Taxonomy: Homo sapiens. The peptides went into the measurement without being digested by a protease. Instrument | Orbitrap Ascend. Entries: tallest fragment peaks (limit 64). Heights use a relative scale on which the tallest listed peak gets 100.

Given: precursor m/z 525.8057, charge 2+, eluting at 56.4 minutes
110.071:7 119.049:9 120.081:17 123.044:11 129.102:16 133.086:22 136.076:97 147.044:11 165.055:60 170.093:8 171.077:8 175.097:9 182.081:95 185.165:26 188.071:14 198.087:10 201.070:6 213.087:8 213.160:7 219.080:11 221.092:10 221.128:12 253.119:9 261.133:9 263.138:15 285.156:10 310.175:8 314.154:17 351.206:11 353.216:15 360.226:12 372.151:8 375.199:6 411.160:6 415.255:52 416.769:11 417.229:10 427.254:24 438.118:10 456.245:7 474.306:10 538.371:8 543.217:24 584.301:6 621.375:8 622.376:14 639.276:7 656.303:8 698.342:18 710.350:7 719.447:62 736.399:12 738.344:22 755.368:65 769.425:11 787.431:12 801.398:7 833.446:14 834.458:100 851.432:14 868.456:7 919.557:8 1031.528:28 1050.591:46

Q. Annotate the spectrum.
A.
immonium Y 136.076
y1 182.081
y6 719.447
b3-H2O 314.154
y6 2+ 360.226
y7 2+ 416.769
b2 219.080
internal PIAKK 538.371
y2 310.175
y8 919.557
b2-H2O 201.070

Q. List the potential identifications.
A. MSLPIAKKY
Reliability: secure
Probable co-eluting peptide: VIDQQNGLY (2+), giving b2 213.160, b4 456.245, b5 584.301, b7 755.368, b8 868.456